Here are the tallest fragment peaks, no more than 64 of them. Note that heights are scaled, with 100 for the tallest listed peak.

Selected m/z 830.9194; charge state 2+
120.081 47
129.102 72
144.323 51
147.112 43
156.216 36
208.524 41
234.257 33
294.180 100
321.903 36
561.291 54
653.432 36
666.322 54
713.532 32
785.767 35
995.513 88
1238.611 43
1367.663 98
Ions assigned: 147.112 y1, 294.180 y2, 666.322 y5, 561.291 y9²⁺, 995.513 b9, 1238.611 b11, 1367.663 b12, 129.102 y1-H2O, 120.081 imm F
First choice: [Gln->pyro-Glu]-QSLLDLARDWGEFK
ID confidence: probable, 90%
Other candidates: none
Formula: C76H113N19O23
Matched intensity: 67%
Backbone bonds with an ion: 5 of 13
Protein match: Branched-chain-amino-acid aminotransferase (BCAT2, A0A671XD21)
Residues: 344-357
Taxon: Sparus aurata
Precursor neutral mass: 1659.824 Da

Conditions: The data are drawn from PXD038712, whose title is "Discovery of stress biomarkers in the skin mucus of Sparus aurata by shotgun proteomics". Sample: Sparus aurata. Recorded for this sample: material: skin mucus; treatment: hypoxia. Enzyme used for proteolysis: trypsin. The instrument used was Q Exactive.